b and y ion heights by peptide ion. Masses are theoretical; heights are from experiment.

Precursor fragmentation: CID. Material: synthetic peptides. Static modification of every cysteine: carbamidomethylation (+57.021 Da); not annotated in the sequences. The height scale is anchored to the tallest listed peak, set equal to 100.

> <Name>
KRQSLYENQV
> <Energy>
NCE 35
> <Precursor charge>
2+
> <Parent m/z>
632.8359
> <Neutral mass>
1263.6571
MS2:
m=246.145;h=4 <y2>
m=285.203;h=5 <b2>
m=307.193;h=1 <b5²⁺>
m=360.188;h=7 <y3>
m=413.262;h=3 <b3>
m=453.246;h=9 <b7²⁺>
m=489.230;h=3 <y4>
m=500.294;h=6 <b4>
m=510.267;h=25 <b8²⁺>
m=574.296;h=100 <b9²⁺>
m=613.378;h=31 <b5>
m=652.294;h=5 <y5>
m=765.378;h=1 <y6>
m=776.441;h=35 <b6>
m=852.410;h=1 <y7>
m=905.484;h=49 <b7>
m=980.468;h=3 <y8>
m=1019.527;h=24 <b8>
m=1136.569;h=9 <y9>
m=1147.585;h=1 <b9>
//

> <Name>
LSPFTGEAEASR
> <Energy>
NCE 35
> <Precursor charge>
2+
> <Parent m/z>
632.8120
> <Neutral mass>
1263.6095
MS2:
m=201.123;h=1 <b2>
m=262.151;h=1 <y2>
m=298.176;h=1 <b3>
m=333.188;h=1 <y3>
m=360.170;h=1 <y7²⁺>
m=410.693;h=1 <y8²⁺>
m=445.245;h=1 <b4>
m=462.231;h=1 <y4>
m=484.228;h=1 <y9²⁺>
m=532.754;h=100 <y10²⁺>
m=533.268;h=100 <y5>
m=546.292;h=1 <b5>
m=576.270;h=3 <y11²⁺>
m=603.314;h=1 <b6>
m=662.310;h=1 <y6>
m=719.332;h=5 <y7>
m=732.356;h=1 <b7>
m=803.393;h=1 <b8>
m=820.380;h=4 <y8>
m=932.436;h=1 <b9>
m=967.448;h=1 <y9>
m=1003.473;h=1 <b10>
m=1064.501;h=3 <y10>
m=1090.505;h=1 <b11>
m=1151.533;h=1 <y11>
//

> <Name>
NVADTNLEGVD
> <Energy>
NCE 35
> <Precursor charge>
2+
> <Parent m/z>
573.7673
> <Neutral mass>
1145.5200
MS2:
m=214.119;h=13 <b2>
m=233.113;h=4 <y2>
m=285.156;h=4 <b3>
m=290.135;h=15 <y3>
m=400.183;h=10 <b4>
m=419.177;h=23 <y4>
m=501.230;h=32 <b5>
m=532.261;h=36 <y5>
m=615.273;h=15 <b6>
m=646.304;h=29 <y6>
m=728.357;h=27 <b7>
m=747.352;h=13 <y7>
m=857.400;h=54 <b8>
m=862.379;h=11 <y8>
m=914.421;h=100 <b9>
m=933.416;h=7 <y9>
m=1013.490;h=52 <b10>
m=1032.484;h=1 <y10>
//

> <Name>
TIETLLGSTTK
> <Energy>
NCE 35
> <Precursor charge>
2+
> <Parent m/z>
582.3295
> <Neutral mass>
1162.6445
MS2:
m=215.139;h=21 <b2>
m=247.134;h=1 <y5²⁺>
m=248.160;h=2 <y2>
m=303.676;h=1 <y6²⁺>
m=344.182;h=7 <b3>
m=349.208;h=6 <y3>
m=360.219;h=1 <y7²⁺>
m=436.240;h=18 <y4>
m=445.229;h=5 <b4>
m=475.264;h=7 <y9²⁺>
m=493.262;h=68 <y5>
m=531.806;h=2 <y10²⁺>
m=558.313;h=19 <b5>
m=606.346;h=51 <y6>
m=671.397;h=25 <b6>
m=719.430;h=10 <y7>
m=728.419;h=10 <b7>
m=815.451;h=4 <b8>
m=820.477;h=26 <y8>
m=916.499;h=1 <b9>
m=949.520;h=100 <y9>
m=1017.546;h=1 <b10>
m=1062.604;h=1 <y10>
//

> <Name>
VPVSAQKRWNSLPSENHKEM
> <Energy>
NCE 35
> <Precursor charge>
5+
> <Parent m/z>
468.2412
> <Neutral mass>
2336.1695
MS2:
m=150.058;h=1 <y1>
m=197.128;h=1 <b2>
m=263.118;h=1 <y6³⁺>
m=272.631;h=1 <y4²⁺>
m=279.101;h=1 <y2>
m=289.512;h=1 <b8³⁺>
m=296.197;h=1 <b3>
m=324.480;h=1 <y8³⁺>
m=329.652;h=1 <y5²⁺>
m=351.538;h=1 <b9³⁺>
m=362.175;h=1 <y9³⁺>
m=383.229;h=1 <b4>
m=389.552;h=1 <b10³⁺>
m=391.185;h=1 <y10³⁺>
m=394.174;h=1 <y6²⁺>
m=407.196;h=1 <y3>
m=429.200;h=1 <y11³⁺>
m=433.764;h=1 <b8²⁺>
m=454.266;h=1 <b5>
m=456.258;h=1 <b12³⁺>
m=486.216;h=7 <y8²⁺>
m=542.758;h=1 <y9²⁺>
m=544.255;h=1 <y4>
m=560.634;h=100 <b15³⁺>
m=583.825;h=1 <b10²⁺>
m=585.958;h=1 <y14³⁺>
m=586.274;h=1 <y10²⁺>
m=627.341;h=1 <b11²⁺>
m=628.644;h=1 <y15³⁺>
m=643.296;h=1 <y11²⁺>
m=644.334;h=1 <b17³⁺>
m=658.298;h=1 <y5>
m=681.334;h=1 <y17³⁺>
m=683.883;h=1 <b12²⁺>
m=687.033;h=1 <b18³⁺>
m=710.420;h=1 <b7>
m=714.357;h=1 <y18³⁺>
m=732.410;h=1 <b13²⁺>
m=736.335;h=1 <y12²⁺>
m=775.926;h=1 <b14²⁺>
m=787.340;h=1 <y6>
m=814.386;h=1 <y13²⁺>
m=840.447;h=1 <b15²⁺>
m=874.372;h=1 <y7>
m=878.433;h=1 <y14²⁺>
m=971.425;h=1 <y8>
m=1084.509;h=1 <y9>
//

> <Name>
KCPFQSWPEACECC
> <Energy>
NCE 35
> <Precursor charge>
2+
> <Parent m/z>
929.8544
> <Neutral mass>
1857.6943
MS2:
m=289.133;h=8 <b2>
m=339.079;h=35 <y2>
m=386.186;h=2 <b3>
m=467.716;h=2 <b7²⁺>
m=468.122;h=12 <y3>
m=516.242;h=9 <b8²⁺>
m=533.254;h=22 <b4>
m=616.282;h=4 <b10²⁺>
m=628.152;h=94 <y4>
m=661.313;h=32 <b5>
m=696.297;h=10 <b11²⁺>
m=699.190;h=82 <y5>
m=748.345;h=69 <b6>
m=760.818;h=10 <b12²⁺>
m=828.232;h=17 <y6>
m=840.834;h=55 <b13²⁺>
m=925.285;h=1 <y7>
m=934.424;h=14 <b7>
m=1031.477;h=11 <b8>
m=1111.364;h=78 <y8>
m=1160.519;h=69 <b9>
m=1198.396;h=64 <y9>
m=1231.556;h=100 <b10>
m=1326.455;h=22 <y10>
m=1391.587;h=42 <b11>
m=1473.523;h=2 <y11>
m=1520.630;h=58 <b12>
m=1570.576;h=41 <y12>
m=1680.660;h=7 <b13>
m=1730.607;h=1 <y13>
//

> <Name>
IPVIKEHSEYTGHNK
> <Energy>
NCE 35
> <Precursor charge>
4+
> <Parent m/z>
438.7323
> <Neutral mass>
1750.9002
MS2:
m=131.081;h=1 <y2²⁺>
m=147.113;h=1 <y1>
m=152.417;h=1 <y4³⁺>
m=186.099;h=1 <y5³⁺>
m=199.611;h=1 <y3²⁺>
m=211.144;h=2 <b2>
m=228.122;h=1 <y4²⁺>
m=240.454;h=1 <y6³⁺>
m=261.156;h=1 <y2>
m=273.169;h=1 <b7³⁺>
m=276.199;h=1 <b5²⁺>
m=278.646;h=1 <y5²⁺>
m=283.468;h=1 <y7³⁺>
m=302.180;h=1 <b8³⁺>
m=310.213;h=1 <b3>
m=312.479;h=1 <y8³⁺>
m=345.194;h=1 <b9³⁺>
m=358.165;h=1 <y9³⁺>
m=360.177;h=1 <y6²⁺>
m=398.215;h=1 <y3>
m=399.549;h=1 <b10³⁺>
m=409.250;h=1 <b7²⁺>
m=423.297;h=1 <b4>
m=424.698;h=1 <y7²⁺>
m=433.231;h=2 <b11³⁺>
m=443.878;h=1 <y11³⁺>
m=452.238;h=1 <b12³⁺>
m=452.766;h=1 <b8²⁺>
m=455.236;h=2 <y4>
m=468.215;h=2 <y8²⁺>
m=481.572;h=6 <y12³⁺>
m=497.925;h=2 <b13³⁺>
m=514.595;h=29 <y13³⁺>
m=517.287;h=1 <b9²⁺>
m=535.939;h=1 <b14³⁺>
m=536.744;h=1 <y9²⁺>
m=546.946;h=100 <y14³⁺>
m=551.392;h=1 <b5>
m=556.284;h=1 <y5>
m=598.819;h=2 <b10²⁺>
m=601.265;h=1 <y10²⁺>
m=649.343;h=1 <b11²⁺>
m=665.313;h=3 <y11²⁺>
m=677.854;h=1 <b12²⁺>
m=680.434;h=1 <b6>
m=719.347;h=1 <y6>
m=721.855;h=4 <y12²⁺>
m=746.383;h=1 <b13²⁺>
m=771.389;h=1 <y13²⁺>
m=803.405;h=1 <b14²⁺>
m=817.493;h=1 <b7>
m=848.390;h=1 <y7>
m=904.525;h=1 <b8>
m=935.422;h=1 <y8>
m=1072.481;h=1 <y9>
m=1201.523;h=1 <y10>
//

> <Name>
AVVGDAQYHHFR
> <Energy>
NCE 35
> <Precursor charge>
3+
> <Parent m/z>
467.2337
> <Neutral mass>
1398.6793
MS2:
m=161.597;h=1 <y2²⁺>
m=171.113;h=49 <b2>
m=175.119;h=1 <y1>
m=230.127;h=1 <y3²⁺>
m=270.181;h=14 <b3>
m=298.656;h=1 <y4²⁺>
m=322.187;h=1 <y2>
m=327.203;h=2 <b4>
m=380.188;h=1 <y5²⁺>
m=442.230;h=2 <b5>
m=444.217;h=4 <y6²⁺>
m=459.246;h=3 <y3>
m=471.227;h=1 <b9²⁺>
m=479.736;h=11 <y7²⁺>
m=513.267;h=1 <b6>
m=537.249;h=10 <y8²⁺>
m=539.757;h=1 <b10²⁺>
m=565.760;h=100 <y9²⁺>
m=596.305;h=1 <y4>
m=613.291;h=1 <b11²⁺>
m=641.325;h=1 <b7>
m=664.828;h=4 <y11²⁺>
m=759.369;h=1 <y5>
m=804.389;h=1 <b8>
m=887.427;h=1 <y6>
m=941.448;h=1 <b9>
m=1073.491;h=1 <y8>
//

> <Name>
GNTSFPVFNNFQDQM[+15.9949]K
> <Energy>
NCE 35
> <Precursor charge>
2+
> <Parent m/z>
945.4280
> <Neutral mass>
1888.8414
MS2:
m=273.119;h=1 <b3>
m=294.148;h=1 <y2>
m=360.151;h=1 <b4>
m=422.207;h=2 <y3>
m=507.220;h=5 <b5>
m=537.234;h=6 <y4>
m=594.261;h=1 <y9²⁺>
m=604.273;h=1 <b6>
m=643.795;h=1 <y10²⁺>
m=665.292;h=4 <y5>
m=692.322;h=22 <y11²⁺>
m=703.341;h=3 <b7>
m=765.856;h=22 <y12²⁺>
m=809.372;h=7 <y13²⁺>
m=812.361;h=7 <y6>
m=850.409;h=5 <b8>
m=859.896;h=6 <y14²⁺>
m=926.404;h=9 <y7>
m=964.452;h=1 <b9>
m=1040.447;h=17 <y8>
m=1078.495;h=2 <b10>
m=1187.515;h=31 <y9>
m=1225.564;h=2 <b11>
m=1286.583;h=3 <y10>
m=1353.622;h=3 <b12>
m=1383.636;h=100 <y11>
m=1468.649;h=4 <b13>
m=1530.705;h=4 <y12>
m=1596.708;h=1 <b14>
m=1617.737;h=1 <y13>
m=1718.784;h=1 <y14>
m=1743.743;h=1 <b15>
//